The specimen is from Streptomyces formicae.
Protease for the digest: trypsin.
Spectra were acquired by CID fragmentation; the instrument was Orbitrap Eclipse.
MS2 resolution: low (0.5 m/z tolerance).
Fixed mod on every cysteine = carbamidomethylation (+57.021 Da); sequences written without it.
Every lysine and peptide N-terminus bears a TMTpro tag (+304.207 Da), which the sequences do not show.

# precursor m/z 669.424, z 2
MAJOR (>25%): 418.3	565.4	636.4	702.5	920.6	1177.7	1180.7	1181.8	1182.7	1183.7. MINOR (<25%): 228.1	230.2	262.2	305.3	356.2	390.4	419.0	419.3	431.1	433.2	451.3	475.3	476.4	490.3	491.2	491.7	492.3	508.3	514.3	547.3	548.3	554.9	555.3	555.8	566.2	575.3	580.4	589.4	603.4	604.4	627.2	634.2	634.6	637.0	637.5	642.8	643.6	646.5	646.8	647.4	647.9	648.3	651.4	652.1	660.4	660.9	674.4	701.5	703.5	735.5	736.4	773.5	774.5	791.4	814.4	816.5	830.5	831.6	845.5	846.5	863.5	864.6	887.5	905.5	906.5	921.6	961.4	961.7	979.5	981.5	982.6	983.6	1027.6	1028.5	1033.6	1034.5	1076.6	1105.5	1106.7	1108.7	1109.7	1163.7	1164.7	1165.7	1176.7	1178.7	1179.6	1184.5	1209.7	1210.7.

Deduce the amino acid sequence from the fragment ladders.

The uncharged mass of the precursor at m/z 669.424 (2+) is 1336.833 Da.

y series, C-terminal residue first, counted from water plus a proton (19.018):
y1 451.3: +432.3 = K(+304.21)
y2 508.3: +57.0 = G
y3 565.4: +57.1 = G
y4 636.4: +71.0 = A
y5 735.5: +99.1 = V
y6 863.5: +128.0 = Q
y7 920.6: +57.1 = G
What is left from the last y ion to MH+: 417.2 = L/I with the terminal +304.21

b series, read from the N-terminus, starting from a proton (1.007):
b1 418.3: +417.3 = L/I with the terminal +304.21
b2 475.3: +57.0 = G
b3 603.4: +128.1 = Q
b4 702.5: +99.1 = V
b5 773.5: +71.0 = A
b6 830.5: +57.0 = G
b7 887.5: +57.0 = G
MH+ - H2O - last b ion: 432.3 = K(+304.21)

For the matched peptide, IGQVAGGK, the calculated mass is 1336.832 Da. Caveat: nothing in these steps tells L from I.

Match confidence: confident, 99%
Assignments: [(920.6, "y7"), (418.3, "b1"), (702.5, "b4"), (636.4, "y4"), (565.4, "y3"), (773.5, "b5"), (603.4, "b3"), (735.5, "y5"), (660.4, "p-H2O^2+"), (547.3, "y3-H2O"), (390.4, "a1"), (475.3, "b2"), (451.3, "y1"), (830.5, "b6"), (508.3, "y2"), (921.6, "y7 13C"), (863.5, "y6"), (887.5, "b7"), (490.3, "y2-H2O"), (703.5, "b4 13C"), (736.4, "y5 13C"), (846.5, "y6-NH3"), (566.2, "y3 13C"), (476.4, "b2 13C"), (845.5, "y6-H2O"), (774.5, "b5 13C"), (831.6, "b6 13C"), (604.4, "b3 13C"), (864.6, "y6 13C")]